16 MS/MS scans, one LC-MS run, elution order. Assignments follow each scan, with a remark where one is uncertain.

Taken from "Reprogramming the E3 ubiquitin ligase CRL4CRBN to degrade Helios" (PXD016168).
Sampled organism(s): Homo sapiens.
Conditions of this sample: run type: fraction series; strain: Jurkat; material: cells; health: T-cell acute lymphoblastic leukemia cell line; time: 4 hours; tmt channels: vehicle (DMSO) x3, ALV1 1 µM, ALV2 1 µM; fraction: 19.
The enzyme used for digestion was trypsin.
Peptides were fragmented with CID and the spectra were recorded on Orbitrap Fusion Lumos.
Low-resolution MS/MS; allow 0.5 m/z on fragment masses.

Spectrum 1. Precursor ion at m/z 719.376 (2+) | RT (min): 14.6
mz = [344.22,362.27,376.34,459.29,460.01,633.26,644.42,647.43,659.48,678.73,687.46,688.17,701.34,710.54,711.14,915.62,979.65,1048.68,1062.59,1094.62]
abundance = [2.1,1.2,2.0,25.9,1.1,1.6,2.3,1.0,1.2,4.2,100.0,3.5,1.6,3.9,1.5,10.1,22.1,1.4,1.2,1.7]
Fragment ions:
ion	m/z
y1	376.34
y8	979.65
b1	344.22
b2	459.29
b5	644.42
b9	1062.59
b8-H2O	915.62
a6	687.46
parent-H2O 2+	710.54
Proposed peptide: [TMT6plex]-NN[Deamidated]GGAAAM[Oxidation]EK[TMT6plex]
Confidence in the match: medium, 65%
Alternatives: something unlisted (very low, 35%)
Precursor neutral mass: 1436.737 Da

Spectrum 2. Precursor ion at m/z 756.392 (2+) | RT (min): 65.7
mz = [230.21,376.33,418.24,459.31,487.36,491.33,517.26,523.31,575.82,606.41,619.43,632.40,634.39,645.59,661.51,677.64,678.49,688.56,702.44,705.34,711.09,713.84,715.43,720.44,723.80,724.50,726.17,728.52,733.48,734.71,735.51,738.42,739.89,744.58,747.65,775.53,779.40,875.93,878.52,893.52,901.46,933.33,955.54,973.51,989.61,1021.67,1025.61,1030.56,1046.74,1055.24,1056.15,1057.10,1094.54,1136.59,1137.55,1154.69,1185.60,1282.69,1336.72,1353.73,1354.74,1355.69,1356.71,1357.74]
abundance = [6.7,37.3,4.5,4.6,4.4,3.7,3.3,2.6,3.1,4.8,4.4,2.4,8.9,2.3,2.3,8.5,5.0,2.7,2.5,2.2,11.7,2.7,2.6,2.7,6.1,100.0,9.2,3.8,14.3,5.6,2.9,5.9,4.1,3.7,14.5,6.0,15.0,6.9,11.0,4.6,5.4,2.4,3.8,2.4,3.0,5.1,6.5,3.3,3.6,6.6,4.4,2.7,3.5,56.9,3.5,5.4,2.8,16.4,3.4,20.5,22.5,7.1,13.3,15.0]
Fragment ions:
ion	m/z
y1	376.33
y2	491.33
y3	619.43
y4	779.40
y5	878.52
y6	1025.61
y7	1185.60
b2	487.36
b3	634.39
b4	733.48
b5	893.52
b6	1021.67
b7	1136.59
b4-H2O	715.43
a2	459.31
a3	606.41
parent-H2O 2+	747.65
b7 isotope	1137.55
Proposed peptide: [TMT6plex]-PC[Carbamidomethyl]FVC[Carbamidomethyl]QDK[TMT6plex]
Confidence in the match: high, 99%
Backbone bonds with an ion: 7 of 7
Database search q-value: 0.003
Precursor neutral mass: 1510.769 Da

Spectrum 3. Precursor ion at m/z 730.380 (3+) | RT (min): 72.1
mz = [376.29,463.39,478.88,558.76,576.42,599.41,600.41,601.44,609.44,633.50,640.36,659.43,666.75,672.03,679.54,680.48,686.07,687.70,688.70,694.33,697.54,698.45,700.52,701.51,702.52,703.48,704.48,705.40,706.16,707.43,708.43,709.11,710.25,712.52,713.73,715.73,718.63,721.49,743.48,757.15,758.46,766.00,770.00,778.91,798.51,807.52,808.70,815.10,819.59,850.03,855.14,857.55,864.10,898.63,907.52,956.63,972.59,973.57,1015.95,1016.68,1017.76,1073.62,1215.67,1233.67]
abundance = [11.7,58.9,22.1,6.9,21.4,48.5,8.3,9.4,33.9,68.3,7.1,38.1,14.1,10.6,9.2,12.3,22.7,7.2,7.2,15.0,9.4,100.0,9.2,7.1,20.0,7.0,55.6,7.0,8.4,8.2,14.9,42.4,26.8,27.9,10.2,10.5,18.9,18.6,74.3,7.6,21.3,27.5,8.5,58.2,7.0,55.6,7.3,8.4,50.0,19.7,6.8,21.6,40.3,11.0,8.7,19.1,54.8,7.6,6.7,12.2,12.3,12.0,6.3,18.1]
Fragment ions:
ion	m/z
y1	376.29
y2	463.39
y3	576.42
y4	633.50
y5	704.48
y6	819.59
y7	956.63
y7 2+	478.88
y8 2+	558.76
y9 2+	609.44
y10 2+	666.75
y12 2+	766.00
b4	659.43
b5	758.46
b6	857.55
b7	972.59
b8	1073.62
b9	1233.67
b10 2+	686.07
b11 2+	743.48
b12 2+	778.91
b13 2+	807.52
b14 2+	864.10
b15 2+	907.52
y11-H2O 2+	707.43
y12-H2O 2+	757.15
b9-H2O	1215.67
b12-H2O 2+	770.00
b13-H2O 2+	798.51
b14-H2O 2+	855.14
b15-H2O 2+	898.63
y5 isotope	705.40
b7 isotope	973.57
Proposed peptide: [TMT6plex]-NVTDVVN[Deamidated]TC[Carbamidomethyl]HDAGISK[TMT6plex]
Confidence in the match: high, 99%
Backbone bonds with an ion: 12 of 15
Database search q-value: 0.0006
Species: Homo sapiens
Precursor neutral mass: 2188.118 Da

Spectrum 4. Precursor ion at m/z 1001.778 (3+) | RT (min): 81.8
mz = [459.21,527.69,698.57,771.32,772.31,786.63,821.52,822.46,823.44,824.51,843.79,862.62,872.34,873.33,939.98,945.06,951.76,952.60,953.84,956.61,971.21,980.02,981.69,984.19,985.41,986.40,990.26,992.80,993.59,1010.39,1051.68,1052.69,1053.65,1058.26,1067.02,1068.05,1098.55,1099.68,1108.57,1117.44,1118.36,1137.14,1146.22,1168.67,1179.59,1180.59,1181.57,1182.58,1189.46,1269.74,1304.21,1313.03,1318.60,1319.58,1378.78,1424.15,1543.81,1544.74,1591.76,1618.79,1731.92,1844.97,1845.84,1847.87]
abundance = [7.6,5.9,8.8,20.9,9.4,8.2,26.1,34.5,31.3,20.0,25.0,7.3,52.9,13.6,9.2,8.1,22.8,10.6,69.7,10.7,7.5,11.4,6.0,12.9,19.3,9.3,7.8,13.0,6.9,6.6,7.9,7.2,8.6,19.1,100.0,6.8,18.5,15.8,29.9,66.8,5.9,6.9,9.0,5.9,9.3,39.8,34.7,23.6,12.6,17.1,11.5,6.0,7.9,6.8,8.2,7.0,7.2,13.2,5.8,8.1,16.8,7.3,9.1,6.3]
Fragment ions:
ion	m/z
y7	771.32
y8	872.34
y9	985.41
y10	1098.55
y12	1318.60
b8	1053.65
b8 2+	527.69
b9	1168.67
b14 2+	786.63
b15 2+	843.79
b17 2+	953.84
b18 2+	1010.39
b19 2+	1067.02
b20 2+	1117.44
b22 2+	1189.46
b24 2+	1313.03
y7 isotope	772.31
y8 isotope	873.33
y9 isotope	986.40
y10 isotope	1099.68
y12 isotope	1319.58
Proposed peptide: [TMT6plex]-NPHTATTTN[Deamidated]GTSGTNGYLLTGSC[Carbamidomethyl]SMDD
Confidence in the match: medium, 65%
Alternatives: [TMT6plex]-NPHTATTTNGTSGTN[Deamidated]GYLLTGSC[Carbamidomethyl]SMDD (very low, 20%); something unlisted (very low, 15%)
Species: Homo sapiens
Precursor neutral mass: 3002.312 Da

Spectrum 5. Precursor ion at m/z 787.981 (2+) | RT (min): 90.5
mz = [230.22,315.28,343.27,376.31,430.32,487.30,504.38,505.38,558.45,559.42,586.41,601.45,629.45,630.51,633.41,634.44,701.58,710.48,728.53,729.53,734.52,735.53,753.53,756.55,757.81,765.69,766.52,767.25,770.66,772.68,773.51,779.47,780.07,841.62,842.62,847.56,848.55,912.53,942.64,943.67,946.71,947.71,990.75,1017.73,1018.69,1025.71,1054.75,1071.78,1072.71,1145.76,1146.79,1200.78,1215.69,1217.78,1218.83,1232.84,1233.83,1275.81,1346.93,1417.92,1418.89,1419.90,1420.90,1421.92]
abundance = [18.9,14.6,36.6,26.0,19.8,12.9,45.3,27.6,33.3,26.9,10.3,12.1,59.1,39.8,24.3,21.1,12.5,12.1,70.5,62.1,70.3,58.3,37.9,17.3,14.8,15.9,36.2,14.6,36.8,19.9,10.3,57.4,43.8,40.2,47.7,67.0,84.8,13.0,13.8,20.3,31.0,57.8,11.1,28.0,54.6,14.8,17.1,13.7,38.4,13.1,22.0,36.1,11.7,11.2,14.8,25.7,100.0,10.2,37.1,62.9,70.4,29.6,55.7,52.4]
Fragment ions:
ion	m/z
y1	376.31
y2	504.38
y3	633.41
y4	734.52
y5	847.56
y6	946.71
y7	1017.73
y8	1145.76
y9	1232.84
b1	343.27
b2	430.32
b3	558.45
b4	629.45
b5	728.53
b6	841.62
b7	942.64
b8	1071.78
y2-NH3	487.30
y9-NH3	1215.69
b5-H2O	710.48
b8-NH3	1054.75
a1	315.28
a4	601.45
Proposed peptide: [TMT6plex]-LSQAVLTEQK[TMT6plex]
Confidence in the match: high, 99%
Backbone bonds with an ion: 9 of 9
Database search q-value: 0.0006
Species: Homo sapiens
Precursor neutral mass: 1573.947 Da

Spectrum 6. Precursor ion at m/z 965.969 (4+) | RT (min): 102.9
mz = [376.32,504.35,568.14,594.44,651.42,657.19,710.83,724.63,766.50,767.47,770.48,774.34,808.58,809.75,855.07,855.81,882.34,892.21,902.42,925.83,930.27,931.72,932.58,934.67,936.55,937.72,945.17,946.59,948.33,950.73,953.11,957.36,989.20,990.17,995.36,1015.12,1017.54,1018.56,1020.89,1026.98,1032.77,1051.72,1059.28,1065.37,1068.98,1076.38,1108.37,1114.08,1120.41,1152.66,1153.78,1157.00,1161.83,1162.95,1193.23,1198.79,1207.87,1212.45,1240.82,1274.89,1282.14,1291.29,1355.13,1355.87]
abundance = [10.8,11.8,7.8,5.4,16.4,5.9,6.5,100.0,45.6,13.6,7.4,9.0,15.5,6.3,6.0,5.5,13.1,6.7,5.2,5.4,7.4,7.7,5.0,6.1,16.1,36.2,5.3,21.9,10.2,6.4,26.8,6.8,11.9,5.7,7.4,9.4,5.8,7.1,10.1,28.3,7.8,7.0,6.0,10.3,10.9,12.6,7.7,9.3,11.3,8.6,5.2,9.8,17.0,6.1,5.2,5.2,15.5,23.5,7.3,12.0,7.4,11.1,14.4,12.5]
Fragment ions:
ion	m/z
y1	376.32
y2	504.35
y3	651.42
y4	766.50
y6	936.55
y7	1051.72
y8	1152.66
y12 2+	770.48
y21 2+	1207.87
b6	902.42
b9 2+	724.63
b13 2+	946.59
b15 2+	1018.56
b16 2+	1076.38
b19 2+	1212.45
b20 2+	1240.82
b21 2+	1291.29
b22 2+	1355.13
b21-H2O 2+	1282.14
b13-H2O 2+ or b23 3+	937.72
b18 2+ or y29-H2O 3+	1161.83
y4 isotope	767.47
y8 isotope	1153.78
Proposed peptide: [TMT6plex]-MNNPSETSK[TMT6plex]PSMESGDGNTGTQTN[Deamidated]GLDFQK[TMT6plex]
Confidence in the match: fairly high, 95%
Backbone bonds with an ion: 16 of 29
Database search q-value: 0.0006
Species: Homo sapiens
Precursor neutral mass: 3859.847 Da

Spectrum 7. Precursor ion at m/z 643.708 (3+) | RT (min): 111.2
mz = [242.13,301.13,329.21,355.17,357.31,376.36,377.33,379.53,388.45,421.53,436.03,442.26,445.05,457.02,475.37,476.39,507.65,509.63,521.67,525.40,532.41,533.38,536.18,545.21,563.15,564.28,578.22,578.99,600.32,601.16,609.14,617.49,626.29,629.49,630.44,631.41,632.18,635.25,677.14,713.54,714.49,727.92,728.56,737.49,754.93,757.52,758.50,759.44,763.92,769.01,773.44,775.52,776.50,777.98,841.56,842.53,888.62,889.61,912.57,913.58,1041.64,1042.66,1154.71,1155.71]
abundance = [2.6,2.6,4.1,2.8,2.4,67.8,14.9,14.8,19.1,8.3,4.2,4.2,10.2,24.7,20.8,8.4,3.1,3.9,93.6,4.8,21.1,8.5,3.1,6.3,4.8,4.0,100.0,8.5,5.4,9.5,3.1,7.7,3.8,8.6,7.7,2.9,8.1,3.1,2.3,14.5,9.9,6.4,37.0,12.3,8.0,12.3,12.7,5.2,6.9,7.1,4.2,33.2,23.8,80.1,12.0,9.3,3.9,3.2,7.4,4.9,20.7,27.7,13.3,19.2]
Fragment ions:
ion	m/z
y1	376.36
y2	475.37
y3	532.41
y5	775.52
y5 2+	388.45
y6	888.62
y6 2+	445.05
y7 2+	509.63
y9 2+	609.14
b3	600.32
b4	713.54
b5	841.56
b5 2+	421.53
b6	912.57
b6 2+	457.02
b7	1041.64
b7 2+	521.67
b8	1154.71
b8 2+	578.22
b11 2+	727.92
y4-H2O	629.49
y5-H2O	757.52
y5-NH3	758.50
y1 isotope	377.33
y2 isotope	476.39
y3 isotope	533.38
y5-NH3 isotope	759.44
b6 isotope	913.58
Proposed peptide: [TMT6plex]-QELIQAEIQN[Deamidated]GVK[TMT6plex]
Confidence in the match: high, 98%
Backbone bonds with an ion: 9 of 12
Species: Homo sapiens
Precursor neutral mass: 1928.102 Da

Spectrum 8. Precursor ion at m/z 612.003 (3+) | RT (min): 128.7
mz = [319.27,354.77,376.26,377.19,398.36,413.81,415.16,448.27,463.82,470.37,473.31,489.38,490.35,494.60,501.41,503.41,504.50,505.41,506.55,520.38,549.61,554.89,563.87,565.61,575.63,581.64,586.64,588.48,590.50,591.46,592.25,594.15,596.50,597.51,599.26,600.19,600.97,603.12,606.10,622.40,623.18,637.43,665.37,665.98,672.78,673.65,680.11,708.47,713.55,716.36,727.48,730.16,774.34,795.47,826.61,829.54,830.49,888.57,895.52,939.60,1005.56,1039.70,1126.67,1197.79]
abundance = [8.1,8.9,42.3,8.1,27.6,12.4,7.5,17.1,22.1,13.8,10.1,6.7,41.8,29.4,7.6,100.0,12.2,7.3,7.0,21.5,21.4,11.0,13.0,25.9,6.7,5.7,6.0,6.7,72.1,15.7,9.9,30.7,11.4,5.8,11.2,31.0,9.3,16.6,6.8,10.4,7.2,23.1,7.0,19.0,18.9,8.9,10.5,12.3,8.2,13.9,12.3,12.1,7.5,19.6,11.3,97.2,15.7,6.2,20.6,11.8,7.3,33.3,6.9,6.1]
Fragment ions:
ion	m/z
y1	376.26
y2	490.35
y3	637.43
y3 2+	319.27
y4	708.47
y4 2+	354.77
y5	795.47
y5 2+	398.36
y7	1005.56
y7 2+	503.41
b2	473.31
b4	716.36
b5	829.54
b6 2+	463.82
b7	1039.70
b7 2+	520.38
b8	1126.67
b8 2+	563.87
b9	1197.79
b9 2+	599.26
b8-H2O 2+	554.89
b9-H2O 2+	590.50
b11 2+ or y11-H2O 2+	730.16
parent-H2O 3+	606.10
y1 isotope	377.19
b5 isotope	830.49
Proposed peptide: [TMT6plex]-QN[Deamidated]GWLPISAM[Oxidation]NK[TMT6plex]
Confidence in the match: medium, 70%
Alternatives: [TMT6plex]-Q[Deamidated]NGWLPISAM[Oxidation]NK[TMT6plex] (very low, 30%)
Species: Homo sapiens
Precursor neutral mass: 1832.987 Da

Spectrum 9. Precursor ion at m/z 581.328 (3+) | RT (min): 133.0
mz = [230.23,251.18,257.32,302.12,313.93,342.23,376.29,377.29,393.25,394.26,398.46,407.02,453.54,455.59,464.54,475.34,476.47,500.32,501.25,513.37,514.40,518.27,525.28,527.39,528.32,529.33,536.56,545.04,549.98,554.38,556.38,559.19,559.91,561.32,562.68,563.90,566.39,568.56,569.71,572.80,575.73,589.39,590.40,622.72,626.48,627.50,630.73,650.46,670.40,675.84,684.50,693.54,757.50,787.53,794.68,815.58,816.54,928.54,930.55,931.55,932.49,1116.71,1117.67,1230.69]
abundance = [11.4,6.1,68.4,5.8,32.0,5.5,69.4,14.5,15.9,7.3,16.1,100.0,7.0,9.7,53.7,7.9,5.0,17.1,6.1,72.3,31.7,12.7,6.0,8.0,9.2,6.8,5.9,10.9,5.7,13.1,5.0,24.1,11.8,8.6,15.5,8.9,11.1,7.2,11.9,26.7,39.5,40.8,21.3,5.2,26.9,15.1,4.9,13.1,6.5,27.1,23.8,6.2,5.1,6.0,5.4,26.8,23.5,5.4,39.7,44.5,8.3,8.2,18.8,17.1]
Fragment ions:
ion	m/z
y1	376.29
y2	513.37
y2 2+	257.32
y3	626.48
y3 2+	313.93
y4 2+	407.02
y5 2+	464.54
b1	393.25
b3	589.39
b5	815.58
b6	930.55
b7	1116.71
b7 2+	559.19
b7-H2O 2+	549.98
a3	561.32
y9 2+ or b9-NH3 2+	675.84
parent-H2O 3+	575.73
y1 isotope	377.29
y2 isotope	514.40
Proposed peptide: [TMT6plex]-YPVPEN[Deamidated]WLHK[TMT6plex]
Confidence in the match: fairly high, 95%
Backbone bonds with an ion: 7 of 9
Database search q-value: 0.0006
Species: Homo sapiens
Precursor neutral mass: 1740.962 Da

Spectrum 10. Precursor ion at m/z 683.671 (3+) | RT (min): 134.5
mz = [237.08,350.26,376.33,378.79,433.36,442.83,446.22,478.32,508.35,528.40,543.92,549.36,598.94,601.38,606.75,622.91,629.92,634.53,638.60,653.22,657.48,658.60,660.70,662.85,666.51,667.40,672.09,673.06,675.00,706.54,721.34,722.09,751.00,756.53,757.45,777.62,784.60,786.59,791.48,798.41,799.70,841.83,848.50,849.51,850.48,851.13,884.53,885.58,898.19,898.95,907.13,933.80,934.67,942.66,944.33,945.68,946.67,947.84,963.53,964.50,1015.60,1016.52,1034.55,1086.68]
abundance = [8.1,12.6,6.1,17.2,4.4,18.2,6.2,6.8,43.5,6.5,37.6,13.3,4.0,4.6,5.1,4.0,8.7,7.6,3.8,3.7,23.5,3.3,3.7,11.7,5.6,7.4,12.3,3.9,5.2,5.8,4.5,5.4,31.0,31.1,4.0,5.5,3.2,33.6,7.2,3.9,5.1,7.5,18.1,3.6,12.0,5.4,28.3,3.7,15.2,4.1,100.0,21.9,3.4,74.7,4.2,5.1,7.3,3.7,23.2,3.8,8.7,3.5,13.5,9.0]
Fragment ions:
ion	m/z
y2	237.08
y3	350.26
y4	478.32
y5	549.36
y7	791.48
y8	848.50
y9	963.53
y10	1034.55
b4	657.48
b5	756.53
b5 2+	378.79
b6	884.53
b6 2+	442.83
b7	1015.60
b7 2+	508.35
b8	1086.68
b8 2+	543.92
b9 2+	601.38
b10 2+	629.92
b12 2+	751.00
b13 2+	786.59
b14 2+	850.48
b15 2+	907.13
b16 2+	942.66
b15-H2O 2+	898.19
b16-H2O 2+	933.80
b4 isotope	658.60
b5 isotope	757.45
y8 isotope	849.51
b6 isotope	885.58
y9 isotope	964.50
Proposed peptide: [TMT6plex]-ENALVQMADGNQAQLAM[Oxidation]
Confidence in the match: high, 99%
Backbone bonds with an ion: 12 of 16
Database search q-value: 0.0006
Species: Homo sapiens
Precursor neutral mass: 2047.991 Da

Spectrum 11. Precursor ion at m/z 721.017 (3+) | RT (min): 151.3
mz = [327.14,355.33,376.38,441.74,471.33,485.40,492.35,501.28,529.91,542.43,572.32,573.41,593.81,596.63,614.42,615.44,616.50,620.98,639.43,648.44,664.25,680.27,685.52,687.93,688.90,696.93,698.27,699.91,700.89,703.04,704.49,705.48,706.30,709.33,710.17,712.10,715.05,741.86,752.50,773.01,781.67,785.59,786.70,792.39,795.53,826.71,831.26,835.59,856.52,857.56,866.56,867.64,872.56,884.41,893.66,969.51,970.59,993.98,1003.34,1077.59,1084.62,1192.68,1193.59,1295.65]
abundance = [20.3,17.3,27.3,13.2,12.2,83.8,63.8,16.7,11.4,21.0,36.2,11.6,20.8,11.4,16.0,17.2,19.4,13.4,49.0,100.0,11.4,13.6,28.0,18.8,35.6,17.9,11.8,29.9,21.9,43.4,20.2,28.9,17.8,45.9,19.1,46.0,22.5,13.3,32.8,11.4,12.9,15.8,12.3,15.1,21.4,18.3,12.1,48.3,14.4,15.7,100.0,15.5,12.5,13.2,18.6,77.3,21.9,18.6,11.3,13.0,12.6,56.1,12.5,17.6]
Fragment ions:
ion	m/z
y3	501.28
y4	572.32
y5	709.33
y5 2+	355.33
y6	872.56
y7	969.51
y7 2+	485.40
y8	1084.62
y10	1295.65
y10 2+	648.44
y11 2+	705.48
y13 2+	835.59
b2	492.35
b3	639.43
b4	752.50
b5	866.56
b7	1077.59
b8	1192.68
b11 2+	795.53
b12 2+	831.26
b14 2+	993.98
parent-H2O 3+	715.05
y4 isotope	573.41
y5 isotope	710.17
b5 isotope	867.64
y7 isotope	970.59
b8 isotope	1193.59
Proposed peptide: [TMT6plex]-FN[Deamidated]FLNPNDPYHAYYR
Confidence in the match: high, 98%
Backbone bonds with an ion: 11 of 14
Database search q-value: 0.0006
Species: Homo sapiens
Precursor neutral mass: 2160.029 Da

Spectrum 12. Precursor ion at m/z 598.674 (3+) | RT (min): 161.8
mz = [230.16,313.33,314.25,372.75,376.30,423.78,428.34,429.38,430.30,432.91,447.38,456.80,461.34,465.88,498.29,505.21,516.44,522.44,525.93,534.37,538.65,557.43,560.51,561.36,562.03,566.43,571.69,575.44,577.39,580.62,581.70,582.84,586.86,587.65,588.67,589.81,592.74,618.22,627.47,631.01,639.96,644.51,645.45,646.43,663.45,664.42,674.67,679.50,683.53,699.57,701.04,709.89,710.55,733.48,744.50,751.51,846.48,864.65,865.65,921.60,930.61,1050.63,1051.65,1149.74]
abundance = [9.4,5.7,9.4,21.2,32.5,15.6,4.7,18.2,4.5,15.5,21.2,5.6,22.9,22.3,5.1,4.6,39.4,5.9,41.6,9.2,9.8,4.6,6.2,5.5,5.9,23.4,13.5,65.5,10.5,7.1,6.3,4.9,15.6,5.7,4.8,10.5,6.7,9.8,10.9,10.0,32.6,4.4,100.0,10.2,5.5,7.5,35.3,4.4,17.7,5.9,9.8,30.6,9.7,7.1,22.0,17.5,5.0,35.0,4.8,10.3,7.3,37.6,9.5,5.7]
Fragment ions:
ion	m/z
y1	376.30
y2	447.38
y3	516.44
y4	645.45
y5	744.50
y5 2+	372.75
y7	930.61
y7 2+	465.88
y8 2+	522.44
b3	577.39
b4	664.42
b5	751.51
b6	864.65
b6 2+	432.91
b7	921.60
b7 2+	461.34
b8	1050.63
b8 2+	525.93
b9	1149.74
b9 2+	575.44
b10 2+	639.96
b11 2+	674.67
b12 2+	709.89
y2-H2O	429.38
y3-H2O	498.29
y4-H2O	627.47
y6-H2O 2+	428.34
y7-H2O 2+	456.80
b5-H2O	733.48
b6-H2O	846.48
b6-H2O 2+	423.78
b10-H2O 2+	631.01
b12-H2O 2+	701.04
parent-H2O 3+	592.74
b6 isotope	865.65
b8 isotope	1051.65
Proposed peptide: [TMT6plex]-SLFSSIGEVES[Dehydrated]AK[TMT6plex]
Confidence in the match: fairly high, 85%
Alternatives: something unlisted (very low, 15%)
Backbone bonds with an ion: 10 of 12
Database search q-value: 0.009
Species: Homo sapiens
Precursor neutral mass: 1793.000 Da

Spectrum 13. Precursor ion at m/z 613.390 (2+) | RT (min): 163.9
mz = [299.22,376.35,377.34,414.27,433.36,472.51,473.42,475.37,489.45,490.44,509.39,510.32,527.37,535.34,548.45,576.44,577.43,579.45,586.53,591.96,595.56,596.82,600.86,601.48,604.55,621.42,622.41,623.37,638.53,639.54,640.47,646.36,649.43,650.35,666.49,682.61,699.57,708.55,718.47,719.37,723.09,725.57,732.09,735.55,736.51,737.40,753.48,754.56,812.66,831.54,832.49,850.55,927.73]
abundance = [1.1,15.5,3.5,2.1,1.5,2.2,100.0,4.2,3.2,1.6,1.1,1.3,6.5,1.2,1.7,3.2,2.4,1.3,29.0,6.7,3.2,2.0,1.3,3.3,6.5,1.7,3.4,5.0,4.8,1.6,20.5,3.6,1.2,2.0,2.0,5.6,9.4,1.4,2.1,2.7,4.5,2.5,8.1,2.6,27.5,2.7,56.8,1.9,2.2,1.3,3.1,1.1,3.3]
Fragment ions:
ion	m/z
y1	376.35
y2	473.42
y3	586.53
y4	699.57
y5	812.66
y6	927.73
b4	414.27
b5	527.37
b6	640.47
b7	753.48
b8	850.55
y4-NH3	682.61
b6-H2O	622.41
b6-NH3	623.37
b7-H2O	735.55
b7-NH3	736.51
b8-H2O	832.49
a7	725.57
parent-H2O 2+	604.55
y1 isotope	377.34
b7-NH3 isotope	737.40
b7 isotope	754.56
Proposed peptide: NALDLLLPK[TMT6plex]
Confidence in the match: high, 99%
Backbone bonds with an ion: 6 of 8
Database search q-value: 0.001
Species: Homo sapiens
Precursor neutral mass: 1224.765 Da

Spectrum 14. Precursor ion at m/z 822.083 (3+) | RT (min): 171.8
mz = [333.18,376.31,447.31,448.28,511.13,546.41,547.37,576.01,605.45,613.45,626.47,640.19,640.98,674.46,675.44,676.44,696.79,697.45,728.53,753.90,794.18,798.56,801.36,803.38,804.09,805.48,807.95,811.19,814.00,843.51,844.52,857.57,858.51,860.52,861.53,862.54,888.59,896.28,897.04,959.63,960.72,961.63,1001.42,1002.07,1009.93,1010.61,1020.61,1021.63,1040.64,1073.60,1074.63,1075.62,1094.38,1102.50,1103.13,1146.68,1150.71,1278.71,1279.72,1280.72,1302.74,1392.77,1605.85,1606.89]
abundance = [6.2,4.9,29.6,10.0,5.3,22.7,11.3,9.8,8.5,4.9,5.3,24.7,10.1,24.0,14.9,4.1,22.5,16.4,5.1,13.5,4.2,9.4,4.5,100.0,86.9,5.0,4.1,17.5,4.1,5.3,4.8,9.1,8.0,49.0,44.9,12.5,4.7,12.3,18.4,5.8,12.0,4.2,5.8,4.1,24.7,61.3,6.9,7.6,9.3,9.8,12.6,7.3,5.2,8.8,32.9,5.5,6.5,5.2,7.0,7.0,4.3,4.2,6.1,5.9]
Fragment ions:
ion	m/z
y3	333.18
y4	447.31
y5	546.41
y6	674.46
y7	860.52
y8	959.63
y9	1073.60
y13 2+	804.09
b4	613.45
b5	728.53
b6	857.57
b7	1020.61
b9	1278.71
b9 2+	640.19
b10 2+	696.79
b12 2+	803.38
b13 2+	896.28
b17 2+	1102.50
y7-NH3	843.51
b12-H2O 2+	794.18
b15 2+ or y17-H2O 2+	1009.93
y4 isotope	448.28
Proposed peptide: [TMT6plex]-QAALDEYEELNVWQVNASR
Confidence in the match: high, 99%
Backbone bonds with an ion: 13 of 18
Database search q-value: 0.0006
Species: Homo sapiens
Precursor neutral mass: 2463.227 Da

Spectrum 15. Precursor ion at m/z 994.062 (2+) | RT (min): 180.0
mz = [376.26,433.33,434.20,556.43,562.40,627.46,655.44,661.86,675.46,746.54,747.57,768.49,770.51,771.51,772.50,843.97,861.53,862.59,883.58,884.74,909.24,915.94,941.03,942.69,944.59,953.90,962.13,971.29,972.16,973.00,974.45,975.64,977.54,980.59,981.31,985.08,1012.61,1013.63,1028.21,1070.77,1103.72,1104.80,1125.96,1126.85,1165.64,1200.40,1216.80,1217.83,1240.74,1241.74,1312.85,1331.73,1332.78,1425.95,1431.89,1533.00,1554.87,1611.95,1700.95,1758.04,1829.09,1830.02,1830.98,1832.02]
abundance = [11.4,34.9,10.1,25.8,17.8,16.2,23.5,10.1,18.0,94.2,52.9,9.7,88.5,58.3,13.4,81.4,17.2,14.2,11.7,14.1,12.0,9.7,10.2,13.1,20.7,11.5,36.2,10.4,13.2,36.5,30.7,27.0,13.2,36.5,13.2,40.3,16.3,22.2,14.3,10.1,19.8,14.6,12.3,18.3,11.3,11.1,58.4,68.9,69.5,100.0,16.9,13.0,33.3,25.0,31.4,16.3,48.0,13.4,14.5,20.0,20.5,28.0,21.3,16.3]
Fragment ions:
ion	m/z
y1	376.26
y2	433.33
y3	562.40
y4	675.46
y5	746.54
y6	861.53
y7	974.45
y8	1103.72
y9	1216.80
y10	1331.73
b4	556.43
b5	655.44
b6	770.51
b7	883.58
b8	1012.61
b10	1240.74
a5	627.46
y2 isotope	434.20
y5 isotope	747.57
y8 isotope	1104.80
Proposed peptide: [TMT6plex]-GPATVDLELDALEGK[TMT6plex] isolated at M+1
Confidence in the match: high, 99%
Backbone bonds with an ion: 11 of 14
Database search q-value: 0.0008
Species: Homo sapiens
Precursor neutral mass: 1986.109 Da (M+1 peak)

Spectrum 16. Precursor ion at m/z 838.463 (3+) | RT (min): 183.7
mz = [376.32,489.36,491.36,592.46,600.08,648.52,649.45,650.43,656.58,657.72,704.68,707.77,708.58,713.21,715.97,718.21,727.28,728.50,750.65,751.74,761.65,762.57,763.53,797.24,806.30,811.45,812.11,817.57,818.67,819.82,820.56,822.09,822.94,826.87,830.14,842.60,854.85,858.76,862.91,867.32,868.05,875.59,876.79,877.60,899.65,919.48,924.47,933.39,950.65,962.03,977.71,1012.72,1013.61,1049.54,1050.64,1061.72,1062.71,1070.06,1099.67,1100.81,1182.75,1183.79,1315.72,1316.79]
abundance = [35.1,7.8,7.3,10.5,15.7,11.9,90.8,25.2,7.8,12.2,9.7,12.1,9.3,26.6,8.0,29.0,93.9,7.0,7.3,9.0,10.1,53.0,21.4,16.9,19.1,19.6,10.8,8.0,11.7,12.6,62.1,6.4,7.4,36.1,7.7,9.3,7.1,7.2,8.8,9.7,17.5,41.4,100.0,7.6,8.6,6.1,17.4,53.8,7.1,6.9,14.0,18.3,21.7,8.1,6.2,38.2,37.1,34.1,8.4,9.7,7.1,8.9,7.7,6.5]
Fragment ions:
ion	m/z
y1	376.32
y2	491.36
y3	592.46
y4	649.45
y5	762.57
y6	875.59
y7	1061.72
y8 2+	600.08
y11 2+	751.74
b4	656.58
b6	842.60
b7	899.65
b8	1012.72
b9	1099.67
b11	1315.72
b12 2+	727.28
b14 2+	876.79
b15 2+	933.39
y9-H2O 2+	648.52
b10-H2O	1182.75
y4 isotope	650.43
y5 isotope	763.53
b11 isotope	1316.79
Proposed peptide: [TMT6plex]-ILAEADGLSTN[Deamidated]HWLIGTDK[TMT6plex]
Confidence in the match: fairly high, 95%
Backbone bonds with an ion: 13 of 18
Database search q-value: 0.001
Species: Homo sapiens
Precursor neutral mass: 2512.367 Da